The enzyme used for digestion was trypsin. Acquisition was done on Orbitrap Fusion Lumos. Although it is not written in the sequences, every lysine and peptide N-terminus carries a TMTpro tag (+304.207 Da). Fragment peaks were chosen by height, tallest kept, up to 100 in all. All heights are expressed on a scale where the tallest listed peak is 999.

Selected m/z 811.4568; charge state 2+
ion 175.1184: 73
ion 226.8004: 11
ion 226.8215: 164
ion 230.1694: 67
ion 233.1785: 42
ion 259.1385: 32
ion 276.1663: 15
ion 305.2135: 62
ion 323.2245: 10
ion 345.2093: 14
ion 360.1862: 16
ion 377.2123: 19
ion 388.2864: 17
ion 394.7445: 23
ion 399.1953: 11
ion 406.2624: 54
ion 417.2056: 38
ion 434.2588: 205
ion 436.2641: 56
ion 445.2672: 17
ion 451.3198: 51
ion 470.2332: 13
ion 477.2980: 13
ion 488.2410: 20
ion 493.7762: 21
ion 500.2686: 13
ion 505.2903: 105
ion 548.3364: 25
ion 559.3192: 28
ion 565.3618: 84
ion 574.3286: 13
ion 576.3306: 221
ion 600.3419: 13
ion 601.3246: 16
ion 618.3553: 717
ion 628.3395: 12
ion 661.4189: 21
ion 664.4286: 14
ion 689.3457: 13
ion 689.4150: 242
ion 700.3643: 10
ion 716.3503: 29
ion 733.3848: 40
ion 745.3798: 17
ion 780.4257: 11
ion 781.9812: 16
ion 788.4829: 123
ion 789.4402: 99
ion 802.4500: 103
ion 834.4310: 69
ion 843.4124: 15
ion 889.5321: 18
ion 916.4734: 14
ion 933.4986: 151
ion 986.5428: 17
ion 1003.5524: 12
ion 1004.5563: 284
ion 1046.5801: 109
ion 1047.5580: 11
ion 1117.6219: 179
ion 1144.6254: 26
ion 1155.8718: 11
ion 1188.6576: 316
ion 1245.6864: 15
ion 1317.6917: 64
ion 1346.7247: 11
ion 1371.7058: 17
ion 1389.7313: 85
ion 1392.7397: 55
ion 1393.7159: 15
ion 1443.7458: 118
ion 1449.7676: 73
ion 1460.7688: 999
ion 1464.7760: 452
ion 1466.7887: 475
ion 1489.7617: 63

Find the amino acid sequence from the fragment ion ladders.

The neutral mass calculated from the precursor m/z 811.4568 and charge 2+ is 1620.899 Da.

y series, reading in from the C-terminus, initial value water plus a proton (19.018):
y1 175.1184: +156.1006 = R
y2 276.1663: +101.0479 = T
y3 377.2123: +101.0460 = T
y(n) 618.3553: +241.1430 = possibly L/I + Q (order not shown)
y(n) 733.3848: +115.0295 = D
y(n) 834.4310: +101.0462 = T
y(n) 933.4986: +99.0676 = V
y(n) 1046.5801: +113.0815 = L/I
Delta (MH+ - last y): 575.33 = possibly D + R, after taking off the terminal +304.21 (order not shown)

Take a proton (1.007) as the start and read the b series from the N-terminus:
b1 434.2588: +433.2515 = E with the terminal +304.21
b2 505.2903: +71.0315 = A
b3 576.3306: +71.0403 = A
b4 689.4150: +113.0844 = L/I
b5 788.4829: +99.0679 = V
b6 889.5321: +101.0492 = T
b7 1004.5563: +115.0242 = D
b(n) 1245.6864: +241.1301 = possibly L/I + Q (order not shown)
(MH+ - H2O) less the final b ion: 358.21 = an open gap

From these steps alone: EAALVTD(241.1301 Da)TTR. Each L may be isoleucine.

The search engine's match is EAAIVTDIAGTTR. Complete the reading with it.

The gap of 241.1301 is IAG, calculated 241.143.
Calculated mass 1620.901 Da; observed 1620.899 Da.

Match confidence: 99%
Fragment matches: y6+ (618.3553), b7+ (1004.5563), b4+ (689.4150), b3+ (576.3306), b1+ (434.2588), y9+ (933.4986), b5+ (788.4829), y10+ (1046.5801), b2+ (505.2903), parent-H2O++ (802.4500), y1+ (175.1184), y8+ (834.4310), intact tag (305.2135), a1+ (406.2624), y7+ (733.3848), y4-NH3+ (417.2056), y2-NH3+ (259.1385), y7-NH3+ (716.3503), y11++ (559.3192), a3+ (548.3364), a4+ (661.4189), y5-NH3+ (488.2410), y3+ (377.2123), b6+ (889.5321), b7-H2O+ (986.5428), y6-NH3+ (601.3246), y3-NH3+ (360.1862), y2+ (276.1663), b10+ (1245.6864), y9-NH3+ (916.4734), y6-H2O+ (600.3419), a2+ (477.2980)